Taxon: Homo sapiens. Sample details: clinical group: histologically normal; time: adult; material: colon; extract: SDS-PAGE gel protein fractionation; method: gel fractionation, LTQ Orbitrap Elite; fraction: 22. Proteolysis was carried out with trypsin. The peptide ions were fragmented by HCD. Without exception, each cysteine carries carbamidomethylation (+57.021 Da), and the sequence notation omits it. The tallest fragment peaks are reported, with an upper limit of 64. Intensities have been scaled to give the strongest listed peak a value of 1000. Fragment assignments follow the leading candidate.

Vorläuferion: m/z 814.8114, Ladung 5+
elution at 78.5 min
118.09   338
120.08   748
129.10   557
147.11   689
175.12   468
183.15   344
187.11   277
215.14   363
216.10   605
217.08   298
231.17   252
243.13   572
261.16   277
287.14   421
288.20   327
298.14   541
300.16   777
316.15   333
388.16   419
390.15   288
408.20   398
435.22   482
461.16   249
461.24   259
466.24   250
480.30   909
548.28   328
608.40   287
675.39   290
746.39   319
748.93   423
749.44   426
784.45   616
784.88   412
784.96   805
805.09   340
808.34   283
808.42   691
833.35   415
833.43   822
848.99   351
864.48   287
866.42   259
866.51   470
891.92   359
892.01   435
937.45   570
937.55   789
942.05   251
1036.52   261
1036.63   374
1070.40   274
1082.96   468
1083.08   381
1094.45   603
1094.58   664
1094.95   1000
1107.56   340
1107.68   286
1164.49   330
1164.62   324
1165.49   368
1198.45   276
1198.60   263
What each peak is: 120.08 imm. F, 129.10 y1-H2O, 147.11 y1, 408.20 b9-H2O++, 461.24 b5, 480.30 y4
Top hit: KSSTGSPTSPLNAEKLESEEDVSQAFLEAVAEEKPHVK isolated at M+1 (toss-up, 60%)
Precursor neutral mass: 4069.021 Da (M+1 peak)